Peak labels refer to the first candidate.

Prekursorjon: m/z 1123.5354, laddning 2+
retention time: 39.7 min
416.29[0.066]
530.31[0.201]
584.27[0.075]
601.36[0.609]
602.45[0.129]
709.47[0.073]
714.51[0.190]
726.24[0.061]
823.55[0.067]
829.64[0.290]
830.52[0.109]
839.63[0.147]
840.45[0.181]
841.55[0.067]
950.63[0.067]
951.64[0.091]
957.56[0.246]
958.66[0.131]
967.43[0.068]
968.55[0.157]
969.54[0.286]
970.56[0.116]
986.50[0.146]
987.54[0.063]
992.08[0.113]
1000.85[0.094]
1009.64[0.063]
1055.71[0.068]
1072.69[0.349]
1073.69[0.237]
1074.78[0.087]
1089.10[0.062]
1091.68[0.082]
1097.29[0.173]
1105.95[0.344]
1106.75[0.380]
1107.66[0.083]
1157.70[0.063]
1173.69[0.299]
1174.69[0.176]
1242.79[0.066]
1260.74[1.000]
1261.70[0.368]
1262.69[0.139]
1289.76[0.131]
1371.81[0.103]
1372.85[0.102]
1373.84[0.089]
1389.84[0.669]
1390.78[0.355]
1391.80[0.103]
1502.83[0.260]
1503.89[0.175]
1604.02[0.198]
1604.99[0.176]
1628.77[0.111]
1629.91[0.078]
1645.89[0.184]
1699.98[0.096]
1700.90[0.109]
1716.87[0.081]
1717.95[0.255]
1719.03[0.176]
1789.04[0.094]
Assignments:
416.29 → y3
530.31 → y4
601.36 → y5
714.51 → y6
829.64 → y7
957.56 → y8
1072.69 → y9
1173.69 → y10
1260.74 → y11
1389.84 → y12
1502.83 → y13
1604.02 → y14
1717.95 → y15
1789.04 → y16
1009.64 → y18(2+)
986.50 → b9
1174.69 → b11
1289.76 → b12
1645.89 → b15
1716.87 → b16
1242.79 → y11-18
1371.81 → y12-18
1699.98 → y15-18
839.63 → b8-18
840.45 → b8-17
968.55 → b9-18
969.54 → b9-17
1157.70 → b11-17
1628.77 → b15-17
602.45 → y5 M+1
830.52 → y7 M+1
841.55 → b8-17 M+1
958.66 → y8 M+1
970.56 → b9-17 M+1
987.54 → b9 M+1
1261.70 → y11 M+1
1372.85 → y12-18 M+1
1390.78 → y12 M+1
1503.89 → y13 M+1
1604.99 → y14 M+1
1629.91 → b15-17 M+1
1719.03 → y15 M+1
Possible identities:
- LDQTANTLESTDQDIANQIR	90%
Mods: none | Calculated mass: 2245.0822 Da | Bonds covered: 15 of 19 | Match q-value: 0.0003 | Protein: Protein YukE (yukE, C0SP85) | Species: Bacillus subtilis | Precursor neutral mass: 2245.056 Da | Cleavage: one end was not made by the enzyme

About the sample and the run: Taxonomy: Bacillus subtilis subsp. subtilis str. 168. Sample details: strain: 168 trp+; material: cells (intracellular proteins); extract: Arg-C digest; method: LTQ Orbitrap Elite, CID. Fragmentation | CID. Fragment masses are of low resolution, good to about 0.5 m/z.